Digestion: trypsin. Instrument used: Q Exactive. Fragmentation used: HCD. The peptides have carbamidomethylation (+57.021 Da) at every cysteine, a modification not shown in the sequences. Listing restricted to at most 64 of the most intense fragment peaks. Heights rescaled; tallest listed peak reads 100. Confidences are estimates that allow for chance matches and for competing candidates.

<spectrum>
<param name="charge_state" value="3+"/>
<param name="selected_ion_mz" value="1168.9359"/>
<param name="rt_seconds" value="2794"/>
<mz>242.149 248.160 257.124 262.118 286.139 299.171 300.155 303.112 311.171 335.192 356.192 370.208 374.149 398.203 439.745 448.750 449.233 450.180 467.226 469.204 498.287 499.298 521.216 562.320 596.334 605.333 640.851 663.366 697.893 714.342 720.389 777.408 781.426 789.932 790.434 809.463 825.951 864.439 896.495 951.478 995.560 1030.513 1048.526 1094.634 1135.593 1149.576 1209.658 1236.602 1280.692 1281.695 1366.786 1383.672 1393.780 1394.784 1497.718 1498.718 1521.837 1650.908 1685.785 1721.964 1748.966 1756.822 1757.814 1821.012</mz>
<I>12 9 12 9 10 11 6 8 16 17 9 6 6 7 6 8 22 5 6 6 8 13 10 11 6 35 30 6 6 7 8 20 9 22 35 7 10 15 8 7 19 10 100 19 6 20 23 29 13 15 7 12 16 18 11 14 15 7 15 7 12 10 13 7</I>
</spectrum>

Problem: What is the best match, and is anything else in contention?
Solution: TLGARPVNSVVDALQGAVAGMNFSTPSSGGTLNSTK
Chance of being right: 0.99

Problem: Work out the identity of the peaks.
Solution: y11 (1048.526), b12^2 (605.333), b16^2 13C (790.434), b13^2 (640.851), y13 (1236.602), b12 (1209.658), y4 (449.233), b16^2 (789.932), y8 (777.408), y12 (1149.576), b11 (1094.634), b10 (995.560), b14 13C (1394.784), y3 (335.192), int PVN (311.171), b14 (1393.780), b13 13C (1281.695), y17 (1685.785), y9 (864.439), b15 (1521.837), y15 13C (1498.718), b13 (1280.692), y18 13C (1757.814), b5 (499.298), y14 (1383.672), int LQ (242.149), int QGA (257.124), b18 (1748.966), int LQG (299.171), y5 (562.320), y15 (1497.718), y11-H2O (1030.513), y18 (1756.822), int VDA (286.139), b16-NH3^2 (781.426), int NF (262.118), y2 (248.160), int QGAV (356.192), b10^2 (498.287), b9^2 (448.750), int GMN (303.112), b9 (896.495), y7 (720.389), int PVNS (398.203), y10 (951.478), b8 (809.463), int ALQG (370.208), b9-H2O^2 (439.745), int AGMN (374.149), int DAL (300.155), y6 (663.366), int GMNF (450.180)

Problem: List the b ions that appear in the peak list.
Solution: b5, b8, b9, b10, b11, b12, b13, b14, b15, b16 and b18.

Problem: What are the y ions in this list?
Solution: y2, y3, y4, y5, y6, y7, y8, y9, y10, y11, y12, y13, y14, y15, y17 and y18.

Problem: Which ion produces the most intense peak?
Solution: m/z: 1048.526 | Ion: y11 | Description: the last 11 residues (PSSGGTLNSTK), charge 1+

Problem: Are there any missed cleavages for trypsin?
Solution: None.